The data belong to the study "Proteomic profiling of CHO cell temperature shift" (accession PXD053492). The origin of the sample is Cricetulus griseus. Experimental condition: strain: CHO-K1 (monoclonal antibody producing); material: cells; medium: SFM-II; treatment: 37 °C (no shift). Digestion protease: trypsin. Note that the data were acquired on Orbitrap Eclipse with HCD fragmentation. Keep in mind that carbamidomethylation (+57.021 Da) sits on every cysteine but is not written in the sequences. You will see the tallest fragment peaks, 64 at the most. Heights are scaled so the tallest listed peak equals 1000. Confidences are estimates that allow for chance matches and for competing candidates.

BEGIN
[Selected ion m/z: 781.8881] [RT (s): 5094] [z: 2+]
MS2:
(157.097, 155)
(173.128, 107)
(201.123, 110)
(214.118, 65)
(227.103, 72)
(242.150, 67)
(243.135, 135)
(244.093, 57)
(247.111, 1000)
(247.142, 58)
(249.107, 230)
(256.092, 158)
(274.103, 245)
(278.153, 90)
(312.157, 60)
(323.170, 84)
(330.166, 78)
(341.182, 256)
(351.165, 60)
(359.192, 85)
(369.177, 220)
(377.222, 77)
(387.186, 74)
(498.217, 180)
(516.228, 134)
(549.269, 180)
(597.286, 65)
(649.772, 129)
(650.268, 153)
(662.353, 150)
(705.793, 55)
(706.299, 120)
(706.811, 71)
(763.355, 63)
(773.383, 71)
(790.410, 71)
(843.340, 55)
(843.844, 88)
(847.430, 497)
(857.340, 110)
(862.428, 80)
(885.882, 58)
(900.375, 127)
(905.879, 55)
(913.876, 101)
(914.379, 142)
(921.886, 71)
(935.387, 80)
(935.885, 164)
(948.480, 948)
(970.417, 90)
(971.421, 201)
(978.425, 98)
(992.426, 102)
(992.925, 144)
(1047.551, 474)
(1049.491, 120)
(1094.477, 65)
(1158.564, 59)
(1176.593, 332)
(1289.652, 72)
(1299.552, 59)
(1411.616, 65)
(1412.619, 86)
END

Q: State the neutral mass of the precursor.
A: 1561.762 Da, from (m/z − 1.00728) × 2.

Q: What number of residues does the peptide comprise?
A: 15 amino acid residues.

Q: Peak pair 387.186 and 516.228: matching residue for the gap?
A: The difference is 129.042, which corresponds to glutamate (E), residue mass 129.043.

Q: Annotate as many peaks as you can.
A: 278.153 [y2+ +MK], 377.222 [y3+ +V], 549.269 [y5+ +GD], 662.353 [y6+ +L], 790.410 [y7+ +Q], 847.430 [y8+ +G], 948.480 [y9+ +T], 1047.551 [y10+ +V], 1176.593 [y11+ +E], 274.103 [b3+ +EGS], 387.186 [b4+ +L], 516.228 [b5+ +E], 256.092 [b3-H2O+], 369.177 [b4-H2O+], 498.217 [b5-H2O+], 597.286 [b6-H2O+], 359.192 [a4+], 173.128 [internal SL-CO], 201.123 [internal SL], 242.150 [internal QL], 243.135 [internal LE], 312.157 [internal SLE-H2O], 330.166 [internal SLE]

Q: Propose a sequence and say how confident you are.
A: {"EGSLEVTGQLGDVMK": "99%"}

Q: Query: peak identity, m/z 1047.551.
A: The peak at m/z 1047.551 is assigned to y10+, which represents the last 10 residues (VTGQLGDVMK), charge 1+.

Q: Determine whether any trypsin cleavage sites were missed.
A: No.

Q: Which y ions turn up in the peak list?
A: y2, y3, y5, y6, y7, y8, y9, y10 and y11.